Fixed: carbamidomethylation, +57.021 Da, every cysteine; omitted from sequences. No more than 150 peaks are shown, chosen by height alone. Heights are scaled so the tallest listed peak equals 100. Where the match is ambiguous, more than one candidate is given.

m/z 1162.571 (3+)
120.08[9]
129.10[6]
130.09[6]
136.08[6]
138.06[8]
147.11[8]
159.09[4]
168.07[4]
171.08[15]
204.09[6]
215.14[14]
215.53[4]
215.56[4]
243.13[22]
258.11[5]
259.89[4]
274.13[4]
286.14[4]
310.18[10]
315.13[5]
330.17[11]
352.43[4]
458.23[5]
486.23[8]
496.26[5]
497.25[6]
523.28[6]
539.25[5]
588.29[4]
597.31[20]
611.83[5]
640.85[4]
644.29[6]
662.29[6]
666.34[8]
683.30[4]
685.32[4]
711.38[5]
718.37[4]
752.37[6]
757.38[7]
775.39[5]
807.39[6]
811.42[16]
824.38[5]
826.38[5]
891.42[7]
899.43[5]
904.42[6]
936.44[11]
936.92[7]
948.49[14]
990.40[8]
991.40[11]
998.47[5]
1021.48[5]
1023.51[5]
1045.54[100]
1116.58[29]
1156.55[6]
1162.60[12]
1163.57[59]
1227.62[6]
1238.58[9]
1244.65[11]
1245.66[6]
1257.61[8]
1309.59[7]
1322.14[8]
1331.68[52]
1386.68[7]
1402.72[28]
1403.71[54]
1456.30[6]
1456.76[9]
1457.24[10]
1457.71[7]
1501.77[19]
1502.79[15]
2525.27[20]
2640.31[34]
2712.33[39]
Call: IESSSASLAN[+0.9840]GHTLDLNCLVASQAPHTITWYK
Estimated probability: 90%
PTMs: deamidation on N10
Calculated mass: 3484.6933 Da
Share of listed intensity explained: 60%
Bonds covered: 20 of 31
Source protein: Basement membrane-specific heparan sulfate proteoglycan core protein (HSPG2, P98160)
Species: Homo sapiens
Neutral mass: 3484.691 Da
Order not fixed by the main ion series: I1-E2, S4-S7, G11-L14, D15-C18, T27-I28
Peak assignments:
| m/z | ion |
|---|---|
| 129.10 | y1-H2O |
| 130.09 | y1-NH3 |
| 136.08 | immonium Y |
| 147.11 | y1 |
| 159.09 | immonium W |
| 215.14 | a2 |
| 243.13 | b2 |
| 310.18 | y2 |
| 330.17 | b3 |
| 486.23 | b5-H2O |
| 496.26 | y3 |
| 523.28 | y8^2+ |
| 597.31 | y4 |
| 644.29 | b7-H2O |
| 662.29 | b7 |
| 666.34 | y11^2+ |
| 685.32 | b14^2+ |
| 757.38 | b8-H2O |
| 775.39 | b8 |
| 811.42 | y6 |
| 936.44 | b18^2+ |
| 948.49 | y7 |
| 1045.54 | y8 |
| 1116.58 | y9 |
| 1156.55 | p-H2O^3+ |
| 1227.62 | y10-NH3 |
| 1238.58 | b13-H2O |
| 1244.65 | y10 |
| 1245.66 | y10 13C |
| 1331.68 | y11 |
| 1402.72 | y12 |
| 1403.71 | y25-H2O^2+ |
| 1501.77 | y13 |
| 2525.27 | y22 |
| 2640.31 | y23 |

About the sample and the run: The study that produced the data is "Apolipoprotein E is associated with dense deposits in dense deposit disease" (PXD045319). This one is from Homo sapiens. Recorded for this sample: material: laser-microdissected glomeruli (FFPE kidney biopsy). enzyme=trypsin.